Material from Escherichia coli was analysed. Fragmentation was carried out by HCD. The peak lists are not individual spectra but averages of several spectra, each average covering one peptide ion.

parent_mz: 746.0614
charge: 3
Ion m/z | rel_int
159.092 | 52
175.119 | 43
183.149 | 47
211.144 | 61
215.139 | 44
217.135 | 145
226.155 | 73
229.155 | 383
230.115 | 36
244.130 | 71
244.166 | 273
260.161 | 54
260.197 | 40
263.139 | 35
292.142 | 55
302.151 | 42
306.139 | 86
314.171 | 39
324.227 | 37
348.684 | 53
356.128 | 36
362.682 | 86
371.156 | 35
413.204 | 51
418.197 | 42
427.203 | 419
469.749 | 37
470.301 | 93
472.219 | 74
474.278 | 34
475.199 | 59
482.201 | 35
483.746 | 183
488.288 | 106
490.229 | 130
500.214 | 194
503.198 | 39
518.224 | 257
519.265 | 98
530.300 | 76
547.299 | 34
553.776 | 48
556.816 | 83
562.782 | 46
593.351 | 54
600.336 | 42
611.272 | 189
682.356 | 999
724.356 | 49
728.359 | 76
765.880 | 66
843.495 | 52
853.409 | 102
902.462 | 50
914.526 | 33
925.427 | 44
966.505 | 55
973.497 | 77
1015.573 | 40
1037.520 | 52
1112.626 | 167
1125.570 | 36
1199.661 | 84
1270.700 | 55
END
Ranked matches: {"ERMGHIELASPTAHIWFLK": "99%"}
Monoisotopic mass: 2235.1623 Da | Bonds covered: 12 of 18 | Protein match: DNA-directed RNA polymerase subunit beta' (rpoC, P0A8T7) | Position in protein: 100-118 | Species: Escherichia coli
Annotated peaks: 260.20 is y(2); 593.35 is y(4); 843.50 is y(6); 914.53 is y(7); 1015.57 is y(8); 1112.63 is y(9); 556.82 is y(9)^2+; 1199.66 is y(10); 600.34 is y(10)^2+; 1270.70 is y(11); 611.27 is b(5); 306.14 is b(5)^2+; 724.36 is b(6); 362.68 is b(6)^2+; 427.20 is b(7)^2+; 483.75 is b(8)^2+; 1037.52 is b(9); 519.27 is b(9)^2+; 562.78 is b(10)^2+; 765.88 is b(14)^2+; 418.20 is b(7)-H2O^2+; 553.78 is b(10)-H2O^2+; 314.17 is internal ELA; 159.09 is immonium W